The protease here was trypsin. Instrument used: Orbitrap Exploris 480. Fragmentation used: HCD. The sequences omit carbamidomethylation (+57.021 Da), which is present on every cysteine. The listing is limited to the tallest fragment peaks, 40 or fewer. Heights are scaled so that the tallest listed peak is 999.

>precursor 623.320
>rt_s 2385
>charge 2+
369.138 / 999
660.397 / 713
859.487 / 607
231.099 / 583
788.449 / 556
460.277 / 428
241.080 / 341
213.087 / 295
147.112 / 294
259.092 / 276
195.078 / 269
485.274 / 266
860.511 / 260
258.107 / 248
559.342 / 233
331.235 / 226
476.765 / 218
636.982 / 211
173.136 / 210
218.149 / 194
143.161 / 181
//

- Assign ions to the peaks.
  147.112 -> y1 +K, 218.149 -> y2 +A, 331.235 -> y3 +L, 460.277 -> y4 +E, 559.342 -> y5 +V, 660.397 -> y6 +T, 788.449 -> y7 +Q, 859.487 -> y8 +A, 259.092 -> b2 +EE, 485.274 -> y9-H2O(2+), 241.080 -> b2-H2O, 369.138 -> b3-H2O, 231.099 -> a2, 258.107 -> internal-EQ

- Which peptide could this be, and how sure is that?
  EEQAQTVELAK (confidence 99%)

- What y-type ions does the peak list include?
  y1, y2, y3, y4, y5, y6, y7 and y8.

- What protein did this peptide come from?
  Transmembrane protein 214 (BV898_02449, A0A1W0X883, Hypsibius exemplaris), residues 488 to 498.

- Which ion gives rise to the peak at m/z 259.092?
  mz=259.092; ion=b2; description=the first 2 residues (EE), charge 1+

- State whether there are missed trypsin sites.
  The peptide contains none.